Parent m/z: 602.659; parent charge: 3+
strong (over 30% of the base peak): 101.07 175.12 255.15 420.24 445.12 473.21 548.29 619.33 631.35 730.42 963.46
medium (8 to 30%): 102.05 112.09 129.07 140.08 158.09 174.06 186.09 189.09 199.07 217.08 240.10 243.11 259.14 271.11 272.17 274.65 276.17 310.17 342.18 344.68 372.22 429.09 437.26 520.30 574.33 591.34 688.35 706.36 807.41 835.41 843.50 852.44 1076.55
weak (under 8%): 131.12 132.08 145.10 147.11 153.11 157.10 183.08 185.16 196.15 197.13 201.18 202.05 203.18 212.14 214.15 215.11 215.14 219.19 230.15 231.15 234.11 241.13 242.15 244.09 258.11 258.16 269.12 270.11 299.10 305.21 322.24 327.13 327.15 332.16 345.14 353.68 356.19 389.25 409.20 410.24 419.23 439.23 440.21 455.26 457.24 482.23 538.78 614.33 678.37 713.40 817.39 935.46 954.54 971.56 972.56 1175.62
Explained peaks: y1 175.12, y2 276.17, y3 389.25, y5 574.33, y6 631.35, y7 730.42, y8 843.50, y9 971.56, b1 420.24, b2 548.29, b3 619.33, b4 706.36, b5 835.41, b6 963.46, b7 1076.55, b8 1175.62, y1-NH3 158.09, y2-H2O 258.16, y2-NH3 259.14, y3-NH3 372.22, y6-NH3 614.33, y7-NH3 713.40, y9-NH3 954.54, b4-H2O 688.35, b5-H2O 817.39, a2 520.30, a3 591.34, a4 678.37, a5 807.41, a6 935.46, int VG 157.10, int GQ 186.09, int SE-CO 189.09, int LT-H2O 197.13, int SE-H2O 199.07, int QL-CO 214.15, int LT 215.14, int SE 217.08, int EQ-H2O 240.10, int QL 242.15, int GGQ 243.11, int EQ 258.11, int SEQ-H2O 327.13, int VGGQ 342.18, int SEQ 345.14, int GGQL 356.19, imm. Q 101.07, imm. E 102.05, imm. R-NH3 112.09, intact tag 305.21, y9 13C 972.56
Possible peptides:
1. [iTRAQ8plex]-DQASEQLVGGQLTR (prob. 0.99)
Mods: an iTRAQ 8-plex tag on the N-terminus
Formula: C68[13C]7H128N23[15N]O27
Theoretical neutral mass: 1804.9586 Da
Matched intensity: 66%
Bonds covered: 12 of 13
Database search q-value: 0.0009
Protein: Mannosyl-oligosaccharide glucosidase (Mogs, O88941)

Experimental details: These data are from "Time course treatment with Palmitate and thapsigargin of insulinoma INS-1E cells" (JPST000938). Material from Rattus rattus was analysed. Recorded for this sample: material: INS-1E insulinoma cells; strain: INS-1E. The proteins were cleaved with trypsin. Recorded with HCD fragmentation (instrument: LTQ Orbitrap Velos).